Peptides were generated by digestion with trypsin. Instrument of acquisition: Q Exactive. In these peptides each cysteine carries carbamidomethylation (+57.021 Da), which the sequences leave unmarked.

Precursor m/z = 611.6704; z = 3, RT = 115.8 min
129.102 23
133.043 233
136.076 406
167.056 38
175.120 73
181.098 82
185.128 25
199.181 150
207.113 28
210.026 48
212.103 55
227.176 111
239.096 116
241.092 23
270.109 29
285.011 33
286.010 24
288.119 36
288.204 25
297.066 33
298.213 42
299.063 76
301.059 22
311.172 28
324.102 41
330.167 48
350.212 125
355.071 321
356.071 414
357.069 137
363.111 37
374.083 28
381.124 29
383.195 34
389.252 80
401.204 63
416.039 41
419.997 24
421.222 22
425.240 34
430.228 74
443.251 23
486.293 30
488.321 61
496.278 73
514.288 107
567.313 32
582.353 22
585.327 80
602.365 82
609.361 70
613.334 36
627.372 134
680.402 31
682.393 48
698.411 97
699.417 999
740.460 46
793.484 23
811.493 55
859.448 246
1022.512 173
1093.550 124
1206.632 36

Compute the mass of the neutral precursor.
M = (m/z − 1.00728) × 3 = 1831.989 Da.

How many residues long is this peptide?
16 residues long.

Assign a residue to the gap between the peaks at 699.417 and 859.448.
Spacing 160.031 -> cysteine (C) with carbamidomethylation, residue mass 160.031.

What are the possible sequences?
ILASELLAYCPNVTLR
Confidence: very strong, 99%
Other possibilities: none found

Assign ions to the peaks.
133.043,immonium C(cam)
136.076,immonium Y
175.120,y1
185.128,internal LA
199.181,a2
212.103,internal PN
227.176,b2
270.109,internal ASE-H2O
288.119,internal ASE
288.204,y2
298.213,b3
311.172,internal PNV
324.102,internal YC
330.167,internal SEL
350.212,y6 2+
389.252,y3
401.204,internal LASE
421.222,y7-H2O 2+
430.228,y7 2+
443.251,internal SELL
486.293,a5
488.321,y4
496.278,b5-H2O
514.288,b5
602.365,y5
609.361,b6-H2O
627.372,b6
682.393,y6-NH3
699.417,y6
740.460,b7
793.484,b8-H2O
811.493,b8
859.448,y7
1022.512,y8
1093.550,y9
1206.632,y10

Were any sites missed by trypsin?
No site was missed.

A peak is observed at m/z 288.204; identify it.
m/z 288.204, ion y2, the last 2 residues (LR), charge 1+.

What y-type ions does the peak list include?
y1, y2, y3, y4, y5, y6, y7, y8, y9 and y10.

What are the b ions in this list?
b2, b3, b5, b6, b7 and b8.